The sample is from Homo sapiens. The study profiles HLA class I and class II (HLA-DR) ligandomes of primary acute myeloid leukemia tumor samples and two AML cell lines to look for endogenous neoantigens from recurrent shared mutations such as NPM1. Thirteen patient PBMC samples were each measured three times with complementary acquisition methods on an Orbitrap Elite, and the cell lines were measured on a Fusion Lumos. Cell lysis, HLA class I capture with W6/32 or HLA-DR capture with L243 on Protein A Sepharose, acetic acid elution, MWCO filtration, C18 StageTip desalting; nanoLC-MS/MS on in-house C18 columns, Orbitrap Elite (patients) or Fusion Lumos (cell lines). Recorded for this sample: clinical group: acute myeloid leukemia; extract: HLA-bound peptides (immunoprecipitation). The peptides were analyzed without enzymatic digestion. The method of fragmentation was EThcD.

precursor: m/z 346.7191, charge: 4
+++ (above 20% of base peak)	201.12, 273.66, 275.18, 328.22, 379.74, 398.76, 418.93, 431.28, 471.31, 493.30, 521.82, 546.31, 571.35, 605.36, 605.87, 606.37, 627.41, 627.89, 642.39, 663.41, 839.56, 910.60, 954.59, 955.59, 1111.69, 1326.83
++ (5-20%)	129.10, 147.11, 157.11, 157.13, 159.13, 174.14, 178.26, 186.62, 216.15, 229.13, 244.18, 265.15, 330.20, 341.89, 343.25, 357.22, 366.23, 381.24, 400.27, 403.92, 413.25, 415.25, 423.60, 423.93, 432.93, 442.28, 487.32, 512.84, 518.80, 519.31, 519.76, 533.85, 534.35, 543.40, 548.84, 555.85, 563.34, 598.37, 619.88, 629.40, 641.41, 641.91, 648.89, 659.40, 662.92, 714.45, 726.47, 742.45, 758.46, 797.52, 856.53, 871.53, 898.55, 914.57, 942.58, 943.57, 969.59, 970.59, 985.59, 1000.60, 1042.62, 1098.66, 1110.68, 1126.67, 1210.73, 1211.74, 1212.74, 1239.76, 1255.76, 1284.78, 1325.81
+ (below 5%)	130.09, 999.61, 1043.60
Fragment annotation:
147.11,y1+
487.32,y5+
244.18,z2+
343.25,z3+
400.27,z4+
471.31,z5+
627.41,z6+
726.47,z7+
839.56,z8+
954.59,z9+
555.85,z10++
1211.74,z11+
606.37,z11++
265.15,b4++
413.25,b11+++
174.14,c1+
275.18,c2+
431.28,c3+
216.15,c3++
546.31,c4+
273.66,c4++
659.40,c5+
330.20,c5++
758.46,c6+
379.74,c6++
914.57,c7+
493.30,c8++
1042.62,c9+
521.82,c9++
571.35,c10++
381.24,c10+++
627.89,c11++
418.93,c11+++
129.10,y1-H2O+
130.09,y1-NH3+
1210.73,y11-NH3+
605.87,y11-NH3++
955.59,z9+H+
1111.69,z10+H+
1212.74,z11+H+
Interpretation: RTRDLVRAGVLK, near certain
Mods: none
Precursor mass error: +0.2 ppm
Bond coverage: 11 of 11
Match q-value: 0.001
Protein: Small ribosomal subunit protein mS23 (MRPS23, Q9Y3D9)
Measured neutral mass: 1382.847 Da